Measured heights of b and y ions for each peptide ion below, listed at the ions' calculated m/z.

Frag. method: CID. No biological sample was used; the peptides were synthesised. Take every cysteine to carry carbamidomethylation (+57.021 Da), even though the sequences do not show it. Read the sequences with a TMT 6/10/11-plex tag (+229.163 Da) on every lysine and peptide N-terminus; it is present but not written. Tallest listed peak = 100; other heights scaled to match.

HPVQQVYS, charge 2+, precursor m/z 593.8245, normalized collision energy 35
269.113	4	y2
346.208	2	b4 2+
367.229	5	b1
368.182	2	y3
410.237	43	b5 2+
459.772	100	b6 2+
496.240	2	y4
541.303	55	b7 2+
563.350	8	b3
624.299	2	y5
691.409	6	b4
819.467	5	b5
820.420	5	y7
918.536	9	b6

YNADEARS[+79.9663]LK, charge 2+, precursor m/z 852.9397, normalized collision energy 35
376.276	26	y1
393.234	6	b1
442.252	3	y5 2+
489.360	19	y2
506.773	2	y6 2+
507.276	7	b2
525.264	1	b7 2+
564.287	1	y7 2+
578.314	7	b3
599.805	3	y8 2+
656.358	6	y3
656.827	5	y9 2+
665.306	13	b9 2+
693.341	100	b4
812.459	56	y4
822.383	41	b5
883.496	6	y5
893.420	3	b6
1012.539	21	y6
1049.521	12	b7
1127.566	4	y7
1198.603	3	y8
1312.646	3	y9
1329.604	1	b9

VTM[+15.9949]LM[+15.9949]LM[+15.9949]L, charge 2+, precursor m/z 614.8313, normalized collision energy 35
279.137	43	y2
329.239	7	b1
392.221	57	y3
430.286	14	b2
539.257	14	y4
577.322	21	b3
652.341	7	y5
690.406	21	b4
837.441	100	b5
900.424	14	y7
950.525	79	b6

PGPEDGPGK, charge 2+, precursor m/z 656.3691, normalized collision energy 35
376.276	9	y1
384.244	7	b2
433.297	5	y2
464.750	1	y7 2+
493.261	1	y8 2+
530.350	6	y3
587.371	100	y4
610.340	13	b4
702.398	8	y5
725.367	95	b5
782.388	5	b6
928.494	8	y7
936.462	3	b8
985.515	3	y8

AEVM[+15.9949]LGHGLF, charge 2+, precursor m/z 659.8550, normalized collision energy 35
430.250	3	b2
473.251	7	y4
492.263	46	b7 2+
520.773	49	b8 2+
529.318	4	b3
530.272	6	y5
577.315	100	b9 2+
643.356	4	y6
676.354	5	b4
789.438	6	b5
790.392	5	y7
846.459	14	b6
889.460	1	y8
983.518	4	b7
1040.540	1	b8

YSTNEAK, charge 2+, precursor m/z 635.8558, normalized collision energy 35
345.703	3	y4 2+
376.276	49	y1
393.234	41	b1
396.227	6	y5 2+
439.743	3	y6 2+
447.313	85	y2
480.266	31	b2
576.355	22	y3
581.313	61	b3
690.398	41	y4
695.356	17	b4
791.446	41	y5
824.399	75	b5
878.478	100	y6
895.436	35	b6

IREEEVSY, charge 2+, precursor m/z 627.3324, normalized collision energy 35
182.081	4	y1
269.113	17	y2
343.254	4	b1
368.182	1	y3
379.224	19	b4 2+
443.745	62	b5 2+
456.209	2	y7 2+
493.279	37	b6 2+
497.224	2	y4
499.355	4	b2
536.795	100	b7 2+
757.441	4	b4
886.483	17	b5
911.411	7	y7
985.552	23	b6
1072.584	6	b7

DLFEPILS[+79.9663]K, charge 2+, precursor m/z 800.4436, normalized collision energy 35
345.197	18	b1
376.276	42	y1
458.281	21	b2
498.272	2	y6 2+
543.274	6	y2
571.807	10	y7 2+
605.350	28	b3
628.349	3	y8 2+
656.358	13	y3
734.392	100	b4
769.442	34	y4
831.445	4	b5
866.495	30	y5
944.529	17	b6
995.538	2	y6
1057.613	12	b7
1142.606	8	y7
1224.611	7	b8
1255.690	8	y8

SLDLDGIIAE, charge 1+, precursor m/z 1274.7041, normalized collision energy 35
430.286	3	b2
545.313	34	b3
658.397	10	b4
773.424	92	b5
830.446	34	b6
943.530	100	b7
1056.614	98	b8
1127.651	64	b9

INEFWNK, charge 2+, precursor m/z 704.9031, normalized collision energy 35
343.254	15	b1
376.276	40	y1
412.237	2	y4 2+
457.297	10	b2
490.319	16	y2
533.780	2	y6 2+
586.340	28	b3
676.398	100	y3
733.408	19	b4
823.466	25	y4
919.488	13	b5
952.509	9	y5
1033.530	16	b6
1066.552	39	y6

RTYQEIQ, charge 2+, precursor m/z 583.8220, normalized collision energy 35
260.160	3	y2
386.271	5	b1
389.724	6	b4 2+
454.245	100	b5 2+
487.319	2	b2
510.787	41	b6 2+
517.262	64	y4
650.382	17	b3
778.441	4	b4
781.373	5	y6
907.484	13	b5
1020.568	17	b6